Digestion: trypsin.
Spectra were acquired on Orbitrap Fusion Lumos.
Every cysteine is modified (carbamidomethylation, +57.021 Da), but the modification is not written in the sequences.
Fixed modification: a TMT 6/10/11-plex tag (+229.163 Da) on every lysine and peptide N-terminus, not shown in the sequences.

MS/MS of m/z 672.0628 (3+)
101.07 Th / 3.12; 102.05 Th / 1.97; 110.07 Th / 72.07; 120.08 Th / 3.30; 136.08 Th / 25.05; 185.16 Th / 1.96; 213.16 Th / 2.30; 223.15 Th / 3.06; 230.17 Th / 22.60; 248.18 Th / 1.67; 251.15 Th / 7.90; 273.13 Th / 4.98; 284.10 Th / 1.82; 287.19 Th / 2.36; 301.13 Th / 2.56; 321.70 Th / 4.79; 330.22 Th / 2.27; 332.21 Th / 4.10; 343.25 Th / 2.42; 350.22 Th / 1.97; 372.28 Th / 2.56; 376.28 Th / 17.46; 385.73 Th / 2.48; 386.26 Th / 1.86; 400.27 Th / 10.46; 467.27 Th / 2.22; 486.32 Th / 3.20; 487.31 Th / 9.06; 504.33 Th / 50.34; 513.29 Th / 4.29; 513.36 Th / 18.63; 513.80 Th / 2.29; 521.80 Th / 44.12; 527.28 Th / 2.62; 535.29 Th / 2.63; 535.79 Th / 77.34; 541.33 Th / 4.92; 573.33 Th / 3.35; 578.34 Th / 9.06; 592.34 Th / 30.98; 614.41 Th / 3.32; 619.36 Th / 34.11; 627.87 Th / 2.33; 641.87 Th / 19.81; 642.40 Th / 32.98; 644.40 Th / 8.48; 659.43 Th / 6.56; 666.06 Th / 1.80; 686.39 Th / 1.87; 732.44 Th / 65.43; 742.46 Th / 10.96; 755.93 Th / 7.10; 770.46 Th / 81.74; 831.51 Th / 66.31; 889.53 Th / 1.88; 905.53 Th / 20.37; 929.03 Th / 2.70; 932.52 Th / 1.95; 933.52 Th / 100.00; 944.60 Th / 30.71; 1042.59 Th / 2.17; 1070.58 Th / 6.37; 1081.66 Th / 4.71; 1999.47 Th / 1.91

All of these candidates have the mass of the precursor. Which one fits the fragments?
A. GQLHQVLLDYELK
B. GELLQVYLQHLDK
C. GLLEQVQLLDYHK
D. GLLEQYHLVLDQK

Answer: D
The number of matched b and y ions is 2 for A, 5 for B, 7 for C and 19 for D.

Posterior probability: 0.99
Assigned peaks: imm(Q) at 101.07; imm(E) at 102.05; imm(H) at 110.07; imm(Y) at 136.08; internal LV-CO at 185.16; internal LV at 213.16; internal HL-CO at 223.15; cleaved tag at 230.17; internal HL at 251.15; internal YH-CO at 273.13; b_1+ at 287.19; internal YH at 301.13; internal HLV at 350.22; a_2+ at 372.28; y_1+ at 376.28; b_2+ at 400.27; y_2-H2O+ at 486.32; y_2-NH3+ at 487.31; y_2+ at 504.33; internal YHLV at 513.29; b_3+ at 513.36; b_7-NH3++ at 527.28; b_7++ at 535.79; y_7++ at 541.33; b_8++ at 592.34; a_4+ at 614.41; y_3+ at 619.36; b_9++ at 641.87; b_4+ at 642.40; p-H2O+++ at 666.06; y_4+ at 732.44; a_5+ at 742.46; b_11++ at 755.93; b_5+ at 770.46; y_5+ at 831.51; a_6+ at 905.53; b_6+ at 933.52; y_6+ at 944.60; a_7+ at 1042.59; b_7+ at 1070.58; y_7+ at 1081.66